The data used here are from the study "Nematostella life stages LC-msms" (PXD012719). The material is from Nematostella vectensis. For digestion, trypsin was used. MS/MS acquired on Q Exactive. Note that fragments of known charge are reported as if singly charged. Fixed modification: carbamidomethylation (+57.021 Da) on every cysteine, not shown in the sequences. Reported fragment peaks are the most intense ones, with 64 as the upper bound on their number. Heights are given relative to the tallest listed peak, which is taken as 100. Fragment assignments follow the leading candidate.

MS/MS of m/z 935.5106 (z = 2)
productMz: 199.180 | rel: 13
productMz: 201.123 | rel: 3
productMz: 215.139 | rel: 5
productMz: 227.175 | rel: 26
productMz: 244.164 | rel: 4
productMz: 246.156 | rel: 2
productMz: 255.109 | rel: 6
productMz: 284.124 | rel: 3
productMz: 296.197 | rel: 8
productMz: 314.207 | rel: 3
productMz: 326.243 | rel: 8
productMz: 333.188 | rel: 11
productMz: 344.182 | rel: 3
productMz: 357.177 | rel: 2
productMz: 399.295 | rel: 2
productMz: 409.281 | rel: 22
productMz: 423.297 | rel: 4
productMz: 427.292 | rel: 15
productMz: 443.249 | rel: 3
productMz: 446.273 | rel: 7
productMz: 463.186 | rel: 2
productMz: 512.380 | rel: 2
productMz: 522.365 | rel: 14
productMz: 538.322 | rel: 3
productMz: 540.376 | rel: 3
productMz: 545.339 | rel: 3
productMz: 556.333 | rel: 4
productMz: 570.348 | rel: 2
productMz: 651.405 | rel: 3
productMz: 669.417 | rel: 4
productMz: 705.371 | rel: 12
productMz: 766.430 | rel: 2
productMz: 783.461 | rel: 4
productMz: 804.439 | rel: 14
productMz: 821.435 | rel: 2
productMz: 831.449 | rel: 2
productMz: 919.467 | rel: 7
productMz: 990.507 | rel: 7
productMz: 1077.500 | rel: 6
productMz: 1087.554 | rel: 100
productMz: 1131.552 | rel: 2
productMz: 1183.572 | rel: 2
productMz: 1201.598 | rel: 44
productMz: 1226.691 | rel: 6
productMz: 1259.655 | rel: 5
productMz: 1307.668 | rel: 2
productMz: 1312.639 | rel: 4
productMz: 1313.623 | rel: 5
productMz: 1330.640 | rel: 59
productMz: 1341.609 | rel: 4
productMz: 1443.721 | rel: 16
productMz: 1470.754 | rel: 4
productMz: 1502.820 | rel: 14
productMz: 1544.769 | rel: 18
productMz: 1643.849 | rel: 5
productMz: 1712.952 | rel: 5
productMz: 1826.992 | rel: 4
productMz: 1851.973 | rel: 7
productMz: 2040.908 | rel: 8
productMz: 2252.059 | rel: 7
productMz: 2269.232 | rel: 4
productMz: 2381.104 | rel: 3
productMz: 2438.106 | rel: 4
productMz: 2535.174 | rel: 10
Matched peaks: [(246.156, "y2+"), (333.188, "y3+"), (446.273, "y4+"), (545.339, "y5+"), (705.371, "y6+"), (804.439, "y7+"), (919.467, "y8+"), (990.507, "y9+"), (1087.554, "y10+"), (1201.598, "y11+"), (1330.640, "y12+"), (1443.721, "y13+"), (1544.769, "y14+"), (1643.849, "y15+"), (227.175, "b2+"), (326.243, "b3+"), (427.292, "b4+"), (540.376, "b5+"), (669.417, "b6+"), (783.461, "b7+"), (1312.639, "y12-H2O+"), (1313.623, "y12-NH3+"), (409.281, "b4-H2O+"), (522.365, "b5-H2O+"), (651.405, "b6-H2O+"), (766.430, "b7-NH3+"), (1307.668, "b12-H2O+"), (199.180, "a2+"), (399.295, "a4+"), (512.380, "a5+"), (201.123, "int VT"), (215.139, "int TI"), (284.124, "int PAD"), (296.197, "int IVT-H2O"), (314.207, "int IVT"), (344.182, "int TIE"), (357.177, "int IEN"), (443.249, "int VTIE")]
First choice: IIVTIENPADVCVISAR (99%)
Modified residues: only the fixed ones; Formula: C81H140N22O26S; Monoisotopic mass: 1869.0030 Da; Intensity explained: 79%; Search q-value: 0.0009; Source protein: Small ribosomal subunit protein uS2 (v1g198553, A7RKS5)